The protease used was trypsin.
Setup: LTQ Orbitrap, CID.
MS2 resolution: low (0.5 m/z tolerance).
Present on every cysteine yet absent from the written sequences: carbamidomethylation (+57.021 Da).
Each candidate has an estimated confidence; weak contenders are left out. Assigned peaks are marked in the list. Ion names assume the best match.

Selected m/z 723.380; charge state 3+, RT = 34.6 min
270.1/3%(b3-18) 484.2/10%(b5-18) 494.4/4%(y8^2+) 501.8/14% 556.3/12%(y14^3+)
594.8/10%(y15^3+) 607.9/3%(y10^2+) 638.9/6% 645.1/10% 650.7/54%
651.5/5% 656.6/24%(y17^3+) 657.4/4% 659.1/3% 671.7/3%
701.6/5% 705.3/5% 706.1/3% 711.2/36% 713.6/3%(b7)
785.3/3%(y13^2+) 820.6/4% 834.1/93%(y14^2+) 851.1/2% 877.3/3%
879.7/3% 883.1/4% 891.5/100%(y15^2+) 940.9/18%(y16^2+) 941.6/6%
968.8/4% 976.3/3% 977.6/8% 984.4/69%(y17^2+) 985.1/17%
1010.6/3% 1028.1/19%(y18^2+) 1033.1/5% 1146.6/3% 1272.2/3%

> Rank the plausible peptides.
LSSVDPNLQNIPIRMEEGR, secure